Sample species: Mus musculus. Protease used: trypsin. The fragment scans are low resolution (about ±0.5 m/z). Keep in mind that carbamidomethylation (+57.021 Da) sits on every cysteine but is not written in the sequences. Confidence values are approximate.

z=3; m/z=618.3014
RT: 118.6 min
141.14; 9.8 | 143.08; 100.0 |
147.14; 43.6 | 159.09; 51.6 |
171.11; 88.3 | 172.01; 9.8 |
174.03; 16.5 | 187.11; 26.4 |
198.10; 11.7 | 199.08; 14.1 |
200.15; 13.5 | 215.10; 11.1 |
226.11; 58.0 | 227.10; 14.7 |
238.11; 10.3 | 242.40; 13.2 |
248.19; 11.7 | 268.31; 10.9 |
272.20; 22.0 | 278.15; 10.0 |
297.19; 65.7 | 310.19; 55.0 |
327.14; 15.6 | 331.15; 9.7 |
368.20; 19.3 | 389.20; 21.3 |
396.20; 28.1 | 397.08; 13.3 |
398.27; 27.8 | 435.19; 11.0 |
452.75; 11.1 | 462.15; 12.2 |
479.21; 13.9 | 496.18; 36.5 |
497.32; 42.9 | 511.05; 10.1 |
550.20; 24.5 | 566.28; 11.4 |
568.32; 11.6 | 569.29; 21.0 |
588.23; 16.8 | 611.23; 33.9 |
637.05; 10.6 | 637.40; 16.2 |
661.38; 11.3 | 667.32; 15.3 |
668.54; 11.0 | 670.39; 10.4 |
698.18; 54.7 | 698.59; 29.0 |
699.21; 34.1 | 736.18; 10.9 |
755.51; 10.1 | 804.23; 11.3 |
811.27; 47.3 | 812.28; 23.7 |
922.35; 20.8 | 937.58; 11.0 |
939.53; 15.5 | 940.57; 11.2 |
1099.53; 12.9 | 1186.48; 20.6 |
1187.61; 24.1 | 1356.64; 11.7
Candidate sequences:
- AVTPQAVSCQLSDWYK, probability 0.99
Error: -0.1 ppm; Bond coverage: 13 of 15; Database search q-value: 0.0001; Measured neutral mass: 1851.882 Da
Identified fragments:
141.14; 9.8 [?] | 143.08; 100.0 [a2] |
147.14; 43.6 [y1] | 159.09; 51.6 [imm. W] |
171.11; 88.3 [b2] | 172.01; 9.8 [?] |
174.03; 16.5 [?] | 187.11; 26.4 [?] |
198.10; 11.7 [?] | 199.08; 14.1 [?] |
200.15; 13.5 [?] | 215.10; 11.1 [?] |
226.11; 58.0 [?] | 227.10; 14.7 [?] |
238.11; 10.3 [?] | 242.40; 13.2 [?] |
248.19; 11.7 [?] | 268.31; 10.9 [?] |
272.20; 22.0 [b3] | 278.15; 10.0 [?] |
297.19; 65.7 [?] | 310.19; 55.0 [y2] |
327.14; 15.6 [?] | 331.15; 9.7 [?] |
368.20; 19.3 [?] | 389.20; 21.3 [?] |
396.20; 28.1 [?] | 397.08; 13.3 [?] |
398.27; 27.8 [?] | 435.19; 11.0 [?] |
452.75; 11.1 [?] | 462.15; 12.2 [?] |
479.21; 13.9 [b5-H2O or y3-NH3] | 496.18; 36.5 [y3] |
497.32; 42.9 [b5] | 511.05; 10.1 [?] |
550.20; 24.5 [y8²⁺ or b6-H2O] | 566.28; 11.4 [?] |
568.32; 11.6 [b6] | 569.29; 21.0 [b11-H2O²⁺] |
588.23; 16.8 [?] | 611.23; 33.9 [y4] |
637.05; 10.6 [?] | 637.40; 16.2 [?] |
661.38; 11.3 [?] | 667.32; 15.3 [b7] |
668.54; 11.0 [?] | 670.39; 10.4 [?] |
698.18; 54.7 [y5] | 698.59; 29.0 [?] |
699.21; 34.1 [?] | 736.18; 10.9 [?] |
755.51; 10.1 [?] | 804.23; 11.3 [?] |
811.27; 47.3 [y6] | 812.28; 23.7 [y6 13C] |
922.35; 20.8 [y7-NH3] | 937.58; 11.0 [?] |
939.53; 15.5 [y7] | 940.57; 11.2 [y7 13C] |
1099.53; 12.9 [y8] | 1186.48; 20.6 [y9] |
1187.61; 24.1 [?] | 1356.64; 11.7 [y11]